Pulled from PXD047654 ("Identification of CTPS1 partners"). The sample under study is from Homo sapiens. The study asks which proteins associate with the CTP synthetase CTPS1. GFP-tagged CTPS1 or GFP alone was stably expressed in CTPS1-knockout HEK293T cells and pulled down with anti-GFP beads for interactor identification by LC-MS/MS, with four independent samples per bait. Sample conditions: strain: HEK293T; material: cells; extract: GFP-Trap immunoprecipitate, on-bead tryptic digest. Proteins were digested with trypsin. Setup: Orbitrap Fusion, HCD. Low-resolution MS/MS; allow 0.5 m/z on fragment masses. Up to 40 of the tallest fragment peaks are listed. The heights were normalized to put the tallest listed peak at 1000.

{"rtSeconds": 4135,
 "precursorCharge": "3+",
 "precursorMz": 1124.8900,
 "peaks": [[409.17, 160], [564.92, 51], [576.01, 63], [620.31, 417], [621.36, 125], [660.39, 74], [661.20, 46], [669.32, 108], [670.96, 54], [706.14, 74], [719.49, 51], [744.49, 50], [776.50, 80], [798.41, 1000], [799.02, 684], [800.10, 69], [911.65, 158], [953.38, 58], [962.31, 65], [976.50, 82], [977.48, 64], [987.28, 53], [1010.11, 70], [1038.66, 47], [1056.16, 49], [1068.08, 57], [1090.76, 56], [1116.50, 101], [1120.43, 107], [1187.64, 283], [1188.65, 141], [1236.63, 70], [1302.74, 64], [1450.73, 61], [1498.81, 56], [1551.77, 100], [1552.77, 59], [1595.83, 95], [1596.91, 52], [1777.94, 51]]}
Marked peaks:
* 409.17 = y4-17
* 620.31 = y6
* 621.36 = y6 iso1
* 669.32 = b11^2
* 719.49 = y7
* 776.50 = b13^2
* 798.41 = y15^2
* 911.65 = y17^2
* 962.31 = y18^2
* 976.50 = y9
* 1090.76 = y10
* 1187.64 = y11
* 1188.65 = y11 iso1
* 1236.63 = b10
* 1302.74 = y12
* 1450.73 = b12
* 1498.81 = y14
* 1551.77 = b13
* 1552.77 = b13 iso1
* 1595.83 = y15
* 1596.91 = y15 iso1
* 1777.94 = b15
Potential peptides:
  VNM[Oxidation]ISREQFDTLTPEPPVDPNQEVPPGPPR [90%]
Mods: oxidation on M3
Formula: C147H230N40O49S
Backbone bonds with an ion: 12 of 29
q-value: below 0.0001
Neutral mass: 3371.648 Da
Residues the ladder does not order: V1-D10, P14-E15, P17-V18, Q22-E23, P25-R30